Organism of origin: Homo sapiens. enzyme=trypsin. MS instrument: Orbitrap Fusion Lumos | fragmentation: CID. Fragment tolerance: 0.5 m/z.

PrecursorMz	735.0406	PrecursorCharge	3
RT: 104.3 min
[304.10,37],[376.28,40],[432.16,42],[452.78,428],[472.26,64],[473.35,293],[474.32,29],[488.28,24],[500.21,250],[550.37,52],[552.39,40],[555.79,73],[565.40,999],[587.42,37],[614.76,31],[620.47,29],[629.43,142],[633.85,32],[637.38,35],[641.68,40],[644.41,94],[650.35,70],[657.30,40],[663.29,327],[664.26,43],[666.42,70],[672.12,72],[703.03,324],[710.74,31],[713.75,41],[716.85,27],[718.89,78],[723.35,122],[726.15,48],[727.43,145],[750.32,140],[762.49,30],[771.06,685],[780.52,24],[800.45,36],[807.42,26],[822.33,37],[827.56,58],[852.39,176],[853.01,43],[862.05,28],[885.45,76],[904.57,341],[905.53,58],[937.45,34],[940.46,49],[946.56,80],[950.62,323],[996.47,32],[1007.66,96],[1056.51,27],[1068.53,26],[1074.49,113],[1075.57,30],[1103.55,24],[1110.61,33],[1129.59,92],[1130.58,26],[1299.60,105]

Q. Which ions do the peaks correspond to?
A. b2 (304.10), y1 (376.28), y6²⁺ (452.78), a4 (472.26), y2 (473.35), y2 iso1 (474.32), y7²⁺ (488.28), b4 (500.21), y9²⁺ (565.40), y3 (587.42), b11²⁺ (614.76), y10²⁺ (629.43), y4 (644.41), b12²⁺ (650.35), b5 (663.29), b5 iso1 (664.26), y12²⁺ (727.43), b6 (750.32), y13²⁺ (771.06), b14²⁺ (780.52), y5 (807.42), y14²⁺ (852.39), y6 (904.57), b8 (946.56), y16²⁺ (950.62), y17²⁺ (1007.66), b9-H2O (1056.51), b9 (1074.49), b9 iso1 (1075.57), y9 (1129.59), y9 iso1 (1130.58), b12 (1299.60)

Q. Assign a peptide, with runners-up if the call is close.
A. (+42.01)-M(+15.99)NPVYSPVQPGAPYGNPK(+229.16) [99%]

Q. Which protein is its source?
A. Protein FAM168A (FAM168A, Q92567), residues 1 to 18.

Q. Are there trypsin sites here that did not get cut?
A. No, none.

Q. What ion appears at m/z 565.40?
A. m/z 565.40 represents y9²⁺, namely the last 9 residues (PGAPYGNPK), charge 2+.

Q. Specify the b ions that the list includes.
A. b2, b4, b5, b6, b8, b9, b11, b12 and b14.